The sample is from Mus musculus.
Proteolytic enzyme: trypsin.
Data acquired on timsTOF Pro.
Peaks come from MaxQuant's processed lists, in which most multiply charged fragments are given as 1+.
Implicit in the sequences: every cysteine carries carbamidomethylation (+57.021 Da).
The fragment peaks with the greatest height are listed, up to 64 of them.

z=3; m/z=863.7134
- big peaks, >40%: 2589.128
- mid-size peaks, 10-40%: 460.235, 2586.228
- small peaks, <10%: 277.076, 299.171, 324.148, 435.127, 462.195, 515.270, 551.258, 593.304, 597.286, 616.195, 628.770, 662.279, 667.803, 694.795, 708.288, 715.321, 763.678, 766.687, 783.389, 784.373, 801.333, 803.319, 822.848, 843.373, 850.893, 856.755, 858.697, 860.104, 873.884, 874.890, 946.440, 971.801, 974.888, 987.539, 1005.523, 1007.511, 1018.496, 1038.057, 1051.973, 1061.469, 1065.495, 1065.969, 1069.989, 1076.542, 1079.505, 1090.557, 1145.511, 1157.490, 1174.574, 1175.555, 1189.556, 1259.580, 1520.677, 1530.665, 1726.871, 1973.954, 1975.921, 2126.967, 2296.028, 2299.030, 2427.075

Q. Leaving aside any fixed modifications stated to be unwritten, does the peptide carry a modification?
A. No, there is none to report.

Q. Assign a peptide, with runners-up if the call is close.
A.
  YECYKVPEWCLDYWHPSEK	confident

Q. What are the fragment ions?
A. 435.127 b3-H2O | 460.235 y4 | 462.195 b7-NH3²⁺ | 616.195 b4 | 667.803 y10²⁺ | 708.288 b10²⁺ | 783.389 y6 | 843.373 b6 | 873.884 y13²⁺ | 946.440 y7 | 1061.469 y8 | 1157.490 b17²⁺ | 1174.574 y9 | 1520.677 y11 | 1973.954 y15 | 2589.128 precursor

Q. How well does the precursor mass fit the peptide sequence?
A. The deviation from the calculated m/z of 863.7120 is +1.7 ppm.